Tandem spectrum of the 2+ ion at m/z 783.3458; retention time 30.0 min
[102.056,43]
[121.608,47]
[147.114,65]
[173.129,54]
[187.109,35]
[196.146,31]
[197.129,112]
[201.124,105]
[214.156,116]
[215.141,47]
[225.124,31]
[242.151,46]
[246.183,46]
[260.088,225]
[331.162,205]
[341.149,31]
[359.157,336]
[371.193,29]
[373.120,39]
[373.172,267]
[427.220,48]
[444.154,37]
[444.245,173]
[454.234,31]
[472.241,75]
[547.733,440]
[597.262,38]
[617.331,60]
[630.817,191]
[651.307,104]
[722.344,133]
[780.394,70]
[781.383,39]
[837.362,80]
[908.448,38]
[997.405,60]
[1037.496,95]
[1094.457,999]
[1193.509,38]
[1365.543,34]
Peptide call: ISGDVPC(cam)DAGGSSTSR - probable, 90%
Chemical formula: C60H100N20O27S; Theoretical neutral mass: 1564.6787 Da; Mass error: -1.1 ppm; Bonds covered: 7 of 15; Protein match: Uncharacterized protein (Mp_1g08660, A0AAF6AN07); Order not shown by the fragments: I1-S2, G3-D4, G10-R16
Labelled peaks: 173.129 -> a2, 197.129 -> internal-VP, 201.124 -> b2, 260.088 -> internal-SGD, 359.157 -> internal-SGDV, 373.120 -> internal-PC(cam)D, 373.172 -> b4, 444.154 -> internal-PC(cam)DA, 444.245 -> a5, 454.234 -> b5-18, 472.241 -> b5, 547.733 -> y11(2+), 597.262 -> y12(2+), 651.307 -> y7, 722.344 -> y8, 837.362 -> y9, 997.405 -> y10, 1094.457 -> y11, 1193.509 -> y12

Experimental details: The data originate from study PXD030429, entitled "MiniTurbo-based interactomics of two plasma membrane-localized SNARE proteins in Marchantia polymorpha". The analysed material came from Marchantia polymorpha. Digestion of the proteins employed trypsin. Spectra were recorded on Q Exactive using HCD fragmentation.